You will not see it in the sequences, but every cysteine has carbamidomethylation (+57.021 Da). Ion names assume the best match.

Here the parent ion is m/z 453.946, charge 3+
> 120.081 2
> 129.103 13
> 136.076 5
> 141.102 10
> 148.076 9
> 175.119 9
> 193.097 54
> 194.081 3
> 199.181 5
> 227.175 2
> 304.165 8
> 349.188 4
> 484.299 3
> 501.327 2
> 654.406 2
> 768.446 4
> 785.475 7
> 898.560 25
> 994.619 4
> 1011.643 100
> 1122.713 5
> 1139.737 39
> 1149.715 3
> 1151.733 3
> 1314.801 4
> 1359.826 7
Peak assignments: no assignments
Peptide matches: unknown
Measured neutral mass: 1358.816 Da

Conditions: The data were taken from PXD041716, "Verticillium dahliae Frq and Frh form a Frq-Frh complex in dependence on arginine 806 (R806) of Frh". Species sampled: Verticillium dahliae JR2. Experimental condition: strain: JR2; material: mycelium; medium: simulated xylem medium; time: 2 days; extract: GFP pull-down eluate. The digesting enzyme was trypsin. These spectra were measured on Q Exactive HF. Peaks come from MaxQuant's processed lists, in which most multiply charged fragments are given as 1+.